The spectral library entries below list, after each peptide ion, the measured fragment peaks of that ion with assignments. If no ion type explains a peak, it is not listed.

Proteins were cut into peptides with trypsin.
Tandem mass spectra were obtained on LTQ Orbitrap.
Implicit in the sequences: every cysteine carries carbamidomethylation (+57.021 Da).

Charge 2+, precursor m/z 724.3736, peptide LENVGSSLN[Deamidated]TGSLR
175.118, 0.20 y1
215.137, 0.22 a2
243.133, 0.30 b2
357.179, 0.26 b3
533.306, 0.41 y5
648.328, 0.11 y6
761.403, 0.11 y7
848.451, 0.23 y8
935.474, 0.18 y9
992.504, 1.00 y10
1091.551, 0.24 y11
1205.633, 0.17 y12
Est. probability: 99%

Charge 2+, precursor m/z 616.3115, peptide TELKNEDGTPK
129.102, 0.74 y1-H2O
130.085, 0.08 y1-NH3
147.113, 0.27 y1
203.103, 0.53 a2
226.156, 0.23 y2-H2O
231.097, 0.75 b2
242.188, 0.20 internal-LK
244.165, 1.00 y2
344.182, 0.08 b3
384.225, 0.23 y4-H2O
402.235, 0.09 y4
444.725, 0.12 y8++
487.213, 0.07 internal-KNED
501.266, 0.22 y9++
556.786, 0.08 y10-H2O++
607.307, 0.17 prec-H2O++
646.297, 0.12 y6
742.343, 0.22 y7-H2O
743.329, 0.11 y7-NH3
760.344, 0.60 y7
870.422, 0.15 y8-H2O
871.412, 0.08 y8-NH3
888.441, 0.37 y8
983.513, 0.08 y9-H2O
1001.524, 0.32 y9
Est. probability: 99%